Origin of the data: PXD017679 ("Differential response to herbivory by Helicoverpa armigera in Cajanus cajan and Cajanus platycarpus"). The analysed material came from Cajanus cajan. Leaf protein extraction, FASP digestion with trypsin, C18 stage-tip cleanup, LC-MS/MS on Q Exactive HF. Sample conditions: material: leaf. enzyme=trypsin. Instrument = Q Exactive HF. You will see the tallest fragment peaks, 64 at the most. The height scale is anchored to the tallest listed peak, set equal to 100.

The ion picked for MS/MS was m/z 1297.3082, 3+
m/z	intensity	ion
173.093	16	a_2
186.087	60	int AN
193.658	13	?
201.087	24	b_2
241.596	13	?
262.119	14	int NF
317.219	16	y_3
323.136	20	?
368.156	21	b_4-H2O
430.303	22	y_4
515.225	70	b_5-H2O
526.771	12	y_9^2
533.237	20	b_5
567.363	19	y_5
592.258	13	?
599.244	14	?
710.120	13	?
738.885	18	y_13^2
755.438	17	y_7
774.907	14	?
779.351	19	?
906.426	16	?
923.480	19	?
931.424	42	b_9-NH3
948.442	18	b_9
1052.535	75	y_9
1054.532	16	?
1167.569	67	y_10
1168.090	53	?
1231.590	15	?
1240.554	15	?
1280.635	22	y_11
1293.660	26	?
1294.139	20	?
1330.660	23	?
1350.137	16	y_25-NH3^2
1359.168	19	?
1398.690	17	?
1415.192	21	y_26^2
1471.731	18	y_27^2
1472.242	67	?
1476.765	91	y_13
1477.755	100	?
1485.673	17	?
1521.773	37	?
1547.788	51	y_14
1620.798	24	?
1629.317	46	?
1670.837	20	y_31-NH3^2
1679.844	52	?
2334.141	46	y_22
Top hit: EAANFTSQVIIMNHPGQIGNGYAPVLDC(+57.02)HTSHIAVK
Certainty: 90%
Other possibilities: none found
PTMs: carbamidomethylation on C28
Precursor mass error: -0.3 ppm
Intensity explained: 54%
Backbone bonds with an ion: 14 of 35
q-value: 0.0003
Precursor neutral mass: 3888.903 Da
Residues the ladder does not order: E1-A2, A3-F5, T6-V9, I11-H14, P15-Y22, P24-V25, C28-H29, T30-S31, A34-K36